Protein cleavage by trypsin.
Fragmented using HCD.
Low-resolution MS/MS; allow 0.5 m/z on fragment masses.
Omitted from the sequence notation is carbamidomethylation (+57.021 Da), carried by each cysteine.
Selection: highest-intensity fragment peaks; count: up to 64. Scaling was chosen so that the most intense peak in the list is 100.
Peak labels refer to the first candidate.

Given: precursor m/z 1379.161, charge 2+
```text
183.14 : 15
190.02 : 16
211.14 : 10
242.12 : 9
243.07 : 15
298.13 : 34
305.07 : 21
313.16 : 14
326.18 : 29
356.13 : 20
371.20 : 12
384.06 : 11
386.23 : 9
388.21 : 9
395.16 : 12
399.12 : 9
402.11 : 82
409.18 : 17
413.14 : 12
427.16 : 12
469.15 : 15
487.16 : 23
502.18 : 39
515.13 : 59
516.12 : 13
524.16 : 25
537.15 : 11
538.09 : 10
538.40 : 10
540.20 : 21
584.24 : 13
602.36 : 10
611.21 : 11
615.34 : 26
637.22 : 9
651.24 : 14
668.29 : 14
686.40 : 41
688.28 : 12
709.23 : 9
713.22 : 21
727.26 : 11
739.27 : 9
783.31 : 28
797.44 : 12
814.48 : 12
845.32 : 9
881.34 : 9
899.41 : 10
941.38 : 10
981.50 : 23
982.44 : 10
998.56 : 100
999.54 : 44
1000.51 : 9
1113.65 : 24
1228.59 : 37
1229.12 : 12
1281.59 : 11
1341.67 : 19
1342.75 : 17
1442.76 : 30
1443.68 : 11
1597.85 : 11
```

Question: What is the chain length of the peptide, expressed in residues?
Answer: A total of 24 residues.

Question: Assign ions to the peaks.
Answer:
m/z 388.21: y3
m/z 502.18: y4
m/z 615.34: y5
m/z 686.40: y6
m/z 814.48: y7
m/z 998.56: y9
m/z 1113.65: y10
m/z 1228.59: y11
m/z 1341.67: y12
m/z 1442.76: y13
m/z 190.02: b1
m/z 305.07: b2
m/z 402.11: b3
m/z 515.13: b4
m/z 602.36: b5
m/z 242.12: y2-H2O
m/z 371.20: y3-NH3
m/z 668.29: y6-H2O
m/z 797.44: y7-NH3
m/z 981.50: y9-NH3
m/z 384.06: b3-H2O
m/z 584.24: b5-H2O
m/z 713.22: b6-H2O
m/z 487.16: a4
m/z 516.12: b4 isotope
m/z 982.44: y9-NH3 isotope
m/z 999.54: y9 isotope
m/z 1342.75: y12 isotope
m/z 1443.68: y13 isotope

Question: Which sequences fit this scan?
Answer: [Acetyl]-M[Oxidation]DPLSELQDDLTLDDPSQALNQLK
Assignment confidence: 0.99
Also possible: nothing close

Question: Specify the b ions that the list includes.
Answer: b1, b2, b3, b4 and b5.

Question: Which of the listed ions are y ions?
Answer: y3, y4, y5, y6, y7, y9, y10, y11, y12 and y13.

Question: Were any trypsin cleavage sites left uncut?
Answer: Missed sites: 0.